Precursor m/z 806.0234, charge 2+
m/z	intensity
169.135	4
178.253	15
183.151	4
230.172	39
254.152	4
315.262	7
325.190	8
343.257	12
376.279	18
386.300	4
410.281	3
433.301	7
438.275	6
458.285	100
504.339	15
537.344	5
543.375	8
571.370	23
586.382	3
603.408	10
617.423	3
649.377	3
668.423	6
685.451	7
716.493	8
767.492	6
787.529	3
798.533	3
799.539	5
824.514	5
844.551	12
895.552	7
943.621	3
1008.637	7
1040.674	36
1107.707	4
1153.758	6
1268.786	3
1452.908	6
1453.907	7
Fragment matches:
m/z 376.28: y1 +K[TMT6plex]
m/z 504.34: y2 +Q
m/z 603.41: y3 +V
m/z 716.49: y4 +L
m/z 787.53: y5 +A
m/z 844.55: y6 +G
m/z 943.62: y7 +V
m/z 1040.67: y8 +P
m/z 1153.76: y9 +I
m/z 1268.79: y10 +D
m/z 343.26: b1 +[TMT6plex]-L
m/z 458.29: b2 +D
m/z 571.37: b3 +I
m/z 668.42: b4 +P
m/z 767.49: b5 +V
m/z 824.51: b6 +G
m/z 895.55: b7 +A
m/z 1008.64: b8 +L
m/z 1107.71: b9 +V
m/z 586.38: y3-NH3
m/z 315.26: a1
m/z 543.38: a3
m/z 254.15: internal PVG
m/z 325.19: internal PVGA
m/z 438.28: internal PVGAL
m/z 537.34: internal PVGALV
m/z 230.17: whole tag
Proposed peptides: {"[TMT6plex]-LDIPVGALVQK[TMT6plex]": 0.99}
Modified residues: a TMT 6/10/11-plex tag on the N-terminus and a TMT 6/10/11-plex tag on K11 | Molecular formula: C69[13C]8H133N15[15N]2O19 | Monoisotopic mass: 1610.0173 Da | Error: +9.3 ppm | Explained intensity: 84% | Bonds covered: 10 of 10 | Protein: Chaperone protein ClpB (clpB, B8FXB9) | Taxon: Desulfitobacterium hafniense | Precursor neutral mass: 1610.032 Da | Order taken from the database: none

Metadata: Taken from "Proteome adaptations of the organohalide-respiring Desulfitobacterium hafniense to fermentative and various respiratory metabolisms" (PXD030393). Sample from Desulfitobacterium hafniense DCB-2. Experimental condition: strain: DCB-2; material: cells; extract: OFF-Gel peptide fraction; fraction: 07. The protease here was trypsin. The peptide ions were fragmented by HCD; the mass spectrometer was Orbitrap Fusion Lumos.